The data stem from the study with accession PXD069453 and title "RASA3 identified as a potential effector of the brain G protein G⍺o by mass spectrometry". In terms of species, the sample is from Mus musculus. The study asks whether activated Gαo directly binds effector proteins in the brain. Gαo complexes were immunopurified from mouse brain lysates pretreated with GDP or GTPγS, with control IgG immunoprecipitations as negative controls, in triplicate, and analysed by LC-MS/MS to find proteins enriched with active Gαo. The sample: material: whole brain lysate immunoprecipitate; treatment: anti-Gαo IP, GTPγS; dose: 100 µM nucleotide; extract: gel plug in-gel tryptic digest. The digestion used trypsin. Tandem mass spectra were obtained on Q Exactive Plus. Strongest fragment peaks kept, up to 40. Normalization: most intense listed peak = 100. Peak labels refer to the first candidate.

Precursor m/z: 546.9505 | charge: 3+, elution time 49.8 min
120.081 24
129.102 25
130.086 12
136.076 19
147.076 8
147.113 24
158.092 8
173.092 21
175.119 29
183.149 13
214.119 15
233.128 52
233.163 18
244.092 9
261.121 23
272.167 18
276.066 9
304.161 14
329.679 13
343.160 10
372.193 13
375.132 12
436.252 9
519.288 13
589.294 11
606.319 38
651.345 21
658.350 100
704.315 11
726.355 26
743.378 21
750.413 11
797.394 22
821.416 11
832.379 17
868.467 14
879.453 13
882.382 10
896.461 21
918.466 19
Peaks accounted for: 175.119 y1 +R | 519.288 y5 | 606.319 y6 +S | 743.378 y7 +H | 372.193 y7^2 | 726.355 b6 | 797.394 b7 +A | 896.461 b8 +V | 589.294 b11^2 +HSG | 158.092 y1-NH3 | 868.467 a8 | 136.076 imm(Y)
Peptide: RPPPYDAVHSGSLSR [99%]
Chemical formula: C71H111N23O22; Intensity explained: 30%; Protein match: Neuronal tyrosine-phosphorylated phosphoinositide-3-kinase adapter 2 (Nyap2, Q8BM65); Location: 482-496; Organism: Mus musculus